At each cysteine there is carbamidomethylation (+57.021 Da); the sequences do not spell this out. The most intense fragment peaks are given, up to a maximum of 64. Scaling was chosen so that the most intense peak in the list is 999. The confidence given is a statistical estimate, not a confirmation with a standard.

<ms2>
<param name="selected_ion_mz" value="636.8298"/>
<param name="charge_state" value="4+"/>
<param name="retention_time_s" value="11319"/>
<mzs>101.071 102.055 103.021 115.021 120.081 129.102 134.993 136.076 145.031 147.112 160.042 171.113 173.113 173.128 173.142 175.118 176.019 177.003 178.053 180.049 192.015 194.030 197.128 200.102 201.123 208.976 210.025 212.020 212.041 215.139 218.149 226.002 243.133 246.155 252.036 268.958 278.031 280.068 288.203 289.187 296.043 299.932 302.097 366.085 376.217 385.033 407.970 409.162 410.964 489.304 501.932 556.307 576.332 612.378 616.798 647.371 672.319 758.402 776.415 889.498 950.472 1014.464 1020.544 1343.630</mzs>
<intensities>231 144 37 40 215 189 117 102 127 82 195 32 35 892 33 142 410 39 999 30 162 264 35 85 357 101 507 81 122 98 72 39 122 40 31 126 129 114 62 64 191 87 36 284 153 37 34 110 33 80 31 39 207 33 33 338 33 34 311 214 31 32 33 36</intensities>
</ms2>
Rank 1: SLEGDLEDLKDQIAQLEASLSAAK [high]
Monoisotopic mass: 2543.2966 Da | Precursor mass error: -2.6 ppm | Intensity explained: 38% | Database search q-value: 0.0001 | Protein: Lamin-B1 (Lmnb1, P14733) | Location: 159-182 | Taxon: Mus musculus | Order taken from the database: S1-L2, E3-Q12, I13-Q15
Fragment assignments: 101.071 = Q immonium, 102.055 = E immonium, 129.102 = y1-H2O, 147.112 = y1, 173.128 = a2, 201.123 = b2, 218.149 = y2, 289.187 = y3, 302.097 = internal EGD, 376.217 = y4, 489.304 = y5, 576.332 = y6, 647.371 = y7, 672.319 = b12²⁺, 758.402 = y8-H2O, 776.415 = y8, 889.498 = y9, 1343.630 = b12

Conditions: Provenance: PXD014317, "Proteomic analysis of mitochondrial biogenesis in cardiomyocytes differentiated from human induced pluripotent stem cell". Organisms in this study: Homo sapiens and Mus musculus. Recorded for this sample: material: heart; time: neonatal (postnatal day 1); extract: mitochondria-enriched protein extract. Enzyme: trypsin. The peptides were measured on Q Exactive.